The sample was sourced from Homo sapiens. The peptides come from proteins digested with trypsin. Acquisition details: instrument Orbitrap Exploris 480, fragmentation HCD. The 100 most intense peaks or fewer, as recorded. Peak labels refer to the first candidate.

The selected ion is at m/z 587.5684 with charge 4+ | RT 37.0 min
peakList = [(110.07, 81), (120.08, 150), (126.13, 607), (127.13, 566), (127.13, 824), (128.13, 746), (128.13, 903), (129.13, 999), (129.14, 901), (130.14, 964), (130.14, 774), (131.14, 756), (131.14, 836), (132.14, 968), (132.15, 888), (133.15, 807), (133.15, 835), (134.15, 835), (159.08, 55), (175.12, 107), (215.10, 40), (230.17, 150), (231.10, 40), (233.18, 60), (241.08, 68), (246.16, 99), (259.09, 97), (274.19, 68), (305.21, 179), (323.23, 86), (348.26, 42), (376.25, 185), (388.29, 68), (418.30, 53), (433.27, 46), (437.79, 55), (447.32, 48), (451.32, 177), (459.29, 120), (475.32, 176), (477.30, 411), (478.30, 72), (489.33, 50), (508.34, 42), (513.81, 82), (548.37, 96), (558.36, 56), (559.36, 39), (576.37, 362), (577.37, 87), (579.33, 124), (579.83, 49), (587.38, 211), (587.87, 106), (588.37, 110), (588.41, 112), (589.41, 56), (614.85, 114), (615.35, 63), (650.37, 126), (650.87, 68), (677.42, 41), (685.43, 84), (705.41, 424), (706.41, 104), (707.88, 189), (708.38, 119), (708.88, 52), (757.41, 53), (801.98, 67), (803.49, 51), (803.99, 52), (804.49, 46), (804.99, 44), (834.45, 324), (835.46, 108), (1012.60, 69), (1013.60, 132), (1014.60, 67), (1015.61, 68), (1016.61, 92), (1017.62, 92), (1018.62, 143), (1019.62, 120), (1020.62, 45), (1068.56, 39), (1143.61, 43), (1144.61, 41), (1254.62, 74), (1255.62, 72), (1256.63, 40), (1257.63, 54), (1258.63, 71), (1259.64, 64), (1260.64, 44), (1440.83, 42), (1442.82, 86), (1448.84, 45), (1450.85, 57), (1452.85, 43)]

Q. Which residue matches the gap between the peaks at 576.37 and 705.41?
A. The separation is 129.04, consistent with glutamate (E) at residue mass 129.04.

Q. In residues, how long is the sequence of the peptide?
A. The peptide is 16 residues long.

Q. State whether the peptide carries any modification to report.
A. Yes. The peptide carries the following: a TMTpro tag on the N-terminus and a TMTpro tag on K16.

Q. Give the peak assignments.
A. 451.32 (y_1) | 685.43 (y_3) | 513.81 (y_6++) | 579.33 (y_7++) | 614.85 (y_8++) | 650.37 (y_9++) | 707.88 (y_10++) | 757.41 (y_11++) | 376.25 (b_1) | 477.30 (b_2) | 576.37 (b_3) | 705.41 (b_4) | 834.45 (b_5) | 459.29 (b_2-H2O) | 558.36 (b_3-H2O) | 348.26 (a_1) | 548.37 (a_3) | 677.42 (a_4) | 215.10 (internal VD) | 231.10 (internal EE-CO) | 241.08 (internal EE-H2O) | 259.09 (internal EE) | 110.07 (H immonium) | 305.21 (tag ion) | 126.13 (reporter) | 127.13 (reporter) | 127.13 (reporter) | 128.13 (reporter) | 128.13 (reporter) | 129.13 (reporter) | 129.14 (reporter) | 130.14 (reporter) | 130.14 (reporter) | 131.14 (reporter) | 131.14 (reporter) | 132.14 (reporter) | 132.15 (reporter) | 133.15 (reporter) | 133.15 (reporter) | 134.15 (reporter) | 478.30 (b_2 M+1) | 559.36 (b_3-H2O M+1) | 577.37 (b_3 M+1) | 579.83 (y_7++ M+1) | 615.35 (y_8++ M+1) | 650.87 (y_9++ M+1) | 706.41 (b_4 M+1) | 708.38 (y_10++ M+1) | 708.88 (y_10++ M+2) | 835.46 (b_5 M+1)

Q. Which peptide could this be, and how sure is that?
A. [TMTpro]-ATVEEVDAAMNARPHK[TMTpro]
Certainty: 99%